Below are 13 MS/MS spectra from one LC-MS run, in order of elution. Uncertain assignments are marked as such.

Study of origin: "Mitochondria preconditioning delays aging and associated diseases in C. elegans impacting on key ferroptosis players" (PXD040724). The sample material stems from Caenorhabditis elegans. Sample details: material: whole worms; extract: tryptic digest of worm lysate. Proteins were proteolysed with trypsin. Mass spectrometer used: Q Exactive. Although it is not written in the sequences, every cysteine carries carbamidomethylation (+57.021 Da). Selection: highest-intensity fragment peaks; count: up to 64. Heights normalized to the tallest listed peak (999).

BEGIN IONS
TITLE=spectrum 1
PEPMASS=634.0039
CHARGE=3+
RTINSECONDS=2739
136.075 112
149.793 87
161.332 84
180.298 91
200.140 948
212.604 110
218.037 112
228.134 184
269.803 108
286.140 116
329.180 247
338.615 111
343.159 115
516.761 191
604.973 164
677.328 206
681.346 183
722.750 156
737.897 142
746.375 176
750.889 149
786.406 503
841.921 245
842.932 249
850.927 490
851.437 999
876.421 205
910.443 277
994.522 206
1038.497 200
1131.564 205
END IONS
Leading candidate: AKEAGVNVHYQINETVK [highly likely]
Assigned peaks:
* 994.522 = y8
* 1131.564 = y9
* 750.889 = y13^2
* 786.406 = y14^2
* 850.927 = y15^2
* 200.140 = b2
* 329.180 = b3
* 841.921 = y15-H2O^2
* 228.134 = int IN
* 136.075 = imm Y

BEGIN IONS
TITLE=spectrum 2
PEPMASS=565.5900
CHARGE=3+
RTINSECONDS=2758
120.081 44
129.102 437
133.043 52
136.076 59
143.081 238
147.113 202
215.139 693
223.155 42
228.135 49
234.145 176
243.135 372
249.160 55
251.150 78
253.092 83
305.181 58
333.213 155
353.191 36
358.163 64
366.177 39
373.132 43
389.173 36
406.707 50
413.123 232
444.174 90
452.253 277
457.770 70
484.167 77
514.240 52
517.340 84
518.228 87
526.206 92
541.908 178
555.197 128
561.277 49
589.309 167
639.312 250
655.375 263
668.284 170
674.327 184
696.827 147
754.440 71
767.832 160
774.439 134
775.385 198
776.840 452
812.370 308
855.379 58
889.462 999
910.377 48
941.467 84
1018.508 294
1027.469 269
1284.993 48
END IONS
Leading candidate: AACDHIHDWHFGTK [almost certain]
Assigned peaks:
* 147.113 = y1
* 305.181 = y3
* 452.253 = y4
* 589.309 = y5
* 775.385 = y6
* 1027.469 = y8
* 514.240 = y8^2
* 639.312 = y10^2
* 696.827 = y11^2
* 776.840 = y12^2
* 518.228 = y12^3
* 541.908 = y13^3
* 143.081 = b2
* 555.197 = b5
* 668.284 = b6
* 129.102 = y1-H2O
* 767.832 = y12-H2O^2
* 366.177 = int DHI
* 413.123 = int CDH
* 526.206 = int CDHI
* 120.081 = imm F
* 133.043 = imm C(cam)

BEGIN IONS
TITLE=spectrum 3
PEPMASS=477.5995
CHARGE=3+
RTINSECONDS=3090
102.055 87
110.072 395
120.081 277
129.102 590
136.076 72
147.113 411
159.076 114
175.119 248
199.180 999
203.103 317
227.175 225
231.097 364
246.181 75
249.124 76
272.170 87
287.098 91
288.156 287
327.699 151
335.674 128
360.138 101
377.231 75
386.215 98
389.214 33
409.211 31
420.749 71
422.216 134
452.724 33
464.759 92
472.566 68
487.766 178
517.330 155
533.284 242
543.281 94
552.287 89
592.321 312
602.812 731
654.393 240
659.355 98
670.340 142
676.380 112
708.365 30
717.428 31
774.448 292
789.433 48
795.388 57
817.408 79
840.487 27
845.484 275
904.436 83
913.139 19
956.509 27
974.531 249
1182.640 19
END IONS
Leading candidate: IITEEAGLSKVDR [almost certain]
Assigned peaks:
* 175.119 = y1
* 389.214 = y3
* 717.428 = y6
* 774.448 = y7
* 845.484 = y8
* 974.531 = y9
* 487.766 = y9^2
* 552.287 = y10^2
* 602.812 = y11^2
* 659.355 = y12^2
* 227.175 = b2
* 956.509 = y9-H2O
* 543.281 = y10-H2O^2
* 199.180 = a2
* 360.138 = int TEE
* 102.055 = imm E

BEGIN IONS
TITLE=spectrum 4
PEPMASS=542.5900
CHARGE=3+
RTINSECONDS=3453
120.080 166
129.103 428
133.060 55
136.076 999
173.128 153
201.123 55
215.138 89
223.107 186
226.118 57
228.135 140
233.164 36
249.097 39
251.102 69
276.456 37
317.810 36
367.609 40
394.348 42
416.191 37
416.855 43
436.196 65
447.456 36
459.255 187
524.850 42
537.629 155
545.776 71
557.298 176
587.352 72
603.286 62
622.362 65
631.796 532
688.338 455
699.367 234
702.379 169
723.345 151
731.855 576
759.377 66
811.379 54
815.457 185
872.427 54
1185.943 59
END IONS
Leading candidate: YSIGDRDINGVCTR [highly likely]
Assigned peaks:
* 436.196 = y3
* 545.776 = y9^2
* 603.286 = y10^2
* 631.796 = y11^2
* 688.338 = y12^2
* 731.855 = y13^2
* 251.102 = b2
* 723.345 = y13-NH3^2
* 223.107 = a2
* 173.128 = int SI-CO
* 201.123 = int SI
* 228.135 = int IN
* 136.076 = imm Y

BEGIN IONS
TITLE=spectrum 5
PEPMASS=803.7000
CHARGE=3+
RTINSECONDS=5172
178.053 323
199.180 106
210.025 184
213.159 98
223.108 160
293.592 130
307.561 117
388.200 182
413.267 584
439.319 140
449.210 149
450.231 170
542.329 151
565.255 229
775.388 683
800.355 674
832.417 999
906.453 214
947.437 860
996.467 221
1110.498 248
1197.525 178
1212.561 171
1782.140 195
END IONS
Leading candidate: SPSHLDYPVSESYDGPLDSTSR [highly likely]
Assigned peaks:
* 450.231 = y4
* 565.255 = y5
* 775.388 = y7
* 388.200 = y7^2
* 832.417 = y8
* 947.437 = y9
* 1110.498 = y10
* 1197.525 = y11
* 800.355 = b7
* 449.210 = b8^2
* 996.467 = b9
* 1212.561 = b11

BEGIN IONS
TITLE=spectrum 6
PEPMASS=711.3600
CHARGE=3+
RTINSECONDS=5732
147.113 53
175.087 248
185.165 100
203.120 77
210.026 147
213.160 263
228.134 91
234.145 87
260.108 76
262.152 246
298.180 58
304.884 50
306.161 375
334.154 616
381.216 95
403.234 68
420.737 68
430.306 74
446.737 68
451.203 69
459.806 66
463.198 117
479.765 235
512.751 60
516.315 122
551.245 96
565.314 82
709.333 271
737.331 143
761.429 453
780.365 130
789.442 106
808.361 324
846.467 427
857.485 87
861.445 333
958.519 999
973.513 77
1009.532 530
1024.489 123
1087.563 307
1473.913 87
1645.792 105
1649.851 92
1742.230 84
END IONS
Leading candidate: INMKPYNYVYGSSVLGAQK [highly likely]
Assigned peaks:
* 147.113 = y1
* 403.234 = y4
* 516.315 = y5
* 789.442 = y8
* 846.467 = y9
* 1009.532 = y10
* 228.134 = b2
* 1024.489 = b8
* 512.751 = b8^2

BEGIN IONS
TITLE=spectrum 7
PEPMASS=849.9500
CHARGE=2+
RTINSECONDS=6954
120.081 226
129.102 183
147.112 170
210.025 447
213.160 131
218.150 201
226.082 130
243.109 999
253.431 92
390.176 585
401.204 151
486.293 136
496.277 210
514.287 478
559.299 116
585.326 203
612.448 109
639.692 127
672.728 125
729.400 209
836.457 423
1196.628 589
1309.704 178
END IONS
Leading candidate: NQFIGFFKDGDVLAK [highly likely]
Assigned peaks:
* 147.112 = y1
* 218.150 = y2
* 1196.628 = y11
* 1309.704 = y12
* 243.109 = b2
* 390.176 = b3
* 129.102 = y1-H2O
* 585.326 = y6-NH3
* 226.082 = b2-NH3
* 213.160 = int VL
* 120.081 = imm F

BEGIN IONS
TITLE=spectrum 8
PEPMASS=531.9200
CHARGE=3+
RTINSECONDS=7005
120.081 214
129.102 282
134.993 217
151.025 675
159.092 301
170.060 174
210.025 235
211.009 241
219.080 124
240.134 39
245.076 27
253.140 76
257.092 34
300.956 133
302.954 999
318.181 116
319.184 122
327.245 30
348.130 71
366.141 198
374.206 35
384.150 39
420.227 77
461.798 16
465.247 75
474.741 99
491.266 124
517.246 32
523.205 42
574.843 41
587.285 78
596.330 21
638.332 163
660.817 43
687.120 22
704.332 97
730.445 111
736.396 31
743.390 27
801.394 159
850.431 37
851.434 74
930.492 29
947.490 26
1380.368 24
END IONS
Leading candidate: WSFDEKYFACLK [almost certain]
Assigned peaks:
* 420.227 = y3
* 491.266 = y4
* 638.332 = y5
* 801.394 = y6
* 465.247 = y7^2
* 587.285 = y9^2
* 660.817 = y10^2
* 704.332 = y11^2
* 129.102 = y1-H2O
* 120.081 = imm F
* 159.092 = imm W

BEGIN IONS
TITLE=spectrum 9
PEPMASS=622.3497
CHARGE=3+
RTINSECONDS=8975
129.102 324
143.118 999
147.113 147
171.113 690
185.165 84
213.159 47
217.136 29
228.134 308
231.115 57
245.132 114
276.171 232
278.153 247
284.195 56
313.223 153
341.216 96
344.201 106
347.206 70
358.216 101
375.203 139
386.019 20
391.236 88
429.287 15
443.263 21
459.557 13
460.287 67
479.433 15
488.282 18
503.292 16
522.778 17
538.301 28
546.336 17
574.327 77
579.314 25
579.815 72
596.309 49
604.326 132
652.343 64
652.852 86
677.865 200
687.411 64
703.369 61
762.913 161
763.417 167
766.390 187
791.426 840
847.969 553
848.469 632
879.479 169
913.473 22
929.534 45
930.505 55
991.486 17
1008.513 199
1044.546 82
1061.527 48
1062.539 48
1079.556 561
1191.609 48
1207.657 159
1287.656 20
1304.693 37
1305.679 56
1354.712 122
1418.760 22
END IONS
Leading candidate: AVIGGIFKAELNNFLMK [almost certain]
Assigned peaks:
* 147.113 = y1
* 278.153 = y2
* 391.236 = y3
* 538.301 = y4
* 652.343 = y5
* 766.390 = y6
* 879.479 = y7
* 1008.513 = y8
* 1079.556 = y9
* 1207.657 = y10
* 604.326 = y10^2
* 1354.712 = y11
* 677.865 = y11^2
* 762.913 = y13^2
* 791.426 = y14^2
* 847.969 = y15^2
* 171.113 = b2
* 284.195 = b3
* 341.216 = b4
* 129.102 = y1-H2O
* 991.486 = y8-NH3
* 1061.527 = y9-H2O
* 1062.539 = y9-NH3
* 143.118 = a2
* 313.223 = a4
* 185.165 = int VI-CO
* 213.159 = int VI
* 217.136 = int LM-CO
* 228.134 = int LN
* 245.132 = int LM
* 276.171 = int FK
* 347.206 = int FKA
* 375.203 = int NFL
* 460.287 = int IFKA
* 763.417 = y13^2+i
* 848.469 = y15^2+i

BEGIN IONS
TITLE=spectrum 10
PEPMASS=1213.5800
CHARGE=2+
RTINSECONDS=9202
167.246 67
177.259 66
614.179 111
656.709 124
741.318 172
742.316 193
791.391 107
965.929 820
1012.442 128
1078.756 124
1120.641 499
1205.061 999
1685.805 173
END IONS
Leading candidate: LPIGDVATQWFADRDMFCAGR [about even]
Assigned peaks:
* 741.318 = y6
* 1012.442 = y8
* 965.929 = y16^2
* 1685.805 = b15
* 1205.061 = precursor-NH3^2

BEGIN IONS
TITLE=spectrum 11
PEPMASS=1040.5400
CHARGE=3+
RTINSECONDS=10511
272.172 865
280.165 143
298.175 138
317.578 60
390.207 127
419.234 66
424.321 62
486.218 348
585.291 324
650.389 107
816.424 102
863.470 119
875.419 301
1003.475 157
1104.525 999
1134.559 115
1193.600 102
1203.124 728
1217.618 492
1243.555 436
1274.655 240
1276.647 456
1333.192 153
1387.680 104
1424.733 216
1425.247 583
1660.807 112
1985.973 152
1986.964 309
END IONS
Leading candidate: SIAPSLFPALHPIDWSGIITQNEELSQR [highly likely]
Assigned peaks:
* 390.207 = y3
* 875.419 = y7
* 1003.475 = y8
* 1104.525 = y9
* 1217.618 = y10
* 1660.807 = y14
* 1985.973 = y17
* 1424.733 = y25^2
* 1193.600 = y21-H2O^2
* 280.165 = int PSL-H2O
* 298.175 = int PSL
* 486.218 = int NEEL
* 1986.964 = y17+i

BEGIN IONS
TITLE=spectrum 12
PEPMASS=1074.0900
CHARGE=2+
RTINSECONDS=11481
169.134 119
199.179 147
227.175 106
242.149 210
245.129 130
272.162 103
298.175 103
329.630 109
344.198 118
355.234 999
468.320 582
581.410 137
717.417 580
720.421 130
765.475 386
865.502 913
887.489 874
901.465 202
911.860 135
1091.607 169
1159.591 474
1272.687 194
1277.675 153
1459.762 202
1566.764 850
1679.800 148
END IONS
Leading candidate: LIQLISDSWFNIGALETVK [highly likely]
Assigned peaks:
* 717.417 = y7
* 1091.607 = y10
* 1277.675 = y11
* 1566.764 = y14
* 227.175 = b2
* 355.234 = b3
* 468.320 = b4
* 581.410 = b5
* 199.179 = a2
* 242.149 = int IQ

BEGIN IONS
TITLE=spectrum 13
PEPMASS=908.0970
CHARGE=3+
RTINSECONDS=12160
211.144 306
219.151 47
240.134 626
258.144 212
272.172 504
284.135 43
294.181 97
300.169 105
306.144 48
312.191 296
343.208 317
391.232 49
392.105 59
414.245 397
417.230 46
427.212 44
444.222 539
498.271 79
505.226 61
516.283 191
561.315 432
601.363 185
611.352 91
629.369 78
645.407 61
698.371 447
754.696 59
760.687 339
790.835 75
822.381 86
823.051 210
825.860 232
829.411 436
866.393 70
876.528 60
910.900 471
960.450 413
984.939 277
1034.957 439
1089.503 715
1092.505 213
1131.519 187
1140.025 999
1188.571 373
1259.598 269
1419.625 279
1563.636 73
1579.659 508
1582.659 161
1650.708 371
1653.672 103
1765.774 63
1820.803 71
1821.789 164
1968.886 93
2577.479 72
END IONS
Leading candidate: GSIWPLTFGLACCAVEMMHFAAPR [almost certain]
Assigned peaks:
* 272.172 = y2
* 343.208 = y3
* 414.245 = y4
* 561.315 = y5
* 698.371 = y6
* 829.411 = y7
* 960.450 = y8
* 1089.503 = y9
* 1188.571 = y10
* 1259.598 = y11
* 1419.625 = y12
* 1579.659 = y13
* 1650.708 = y14
* 825.860 = y14^2
* 1820.803 = y16
* 910.900 = y16^2
* 1034.957 = y18^2
* 1140.025 = y20^2
* 822.381 = y21^3
* 258.144 = b3
* 444.222 = b4
* 1131.519 = y20-NH3^2
* 240.134 = b3-H2O
* 211.144 = int PL
* 294.181 = int PLT-H2O
* 300.169 = int IW
* 306.144 = int TFG
* 312.191 = int PLT
* 392.105 = int ACC
* 498.271 = int WPLT
* 516.283 = int PLTFG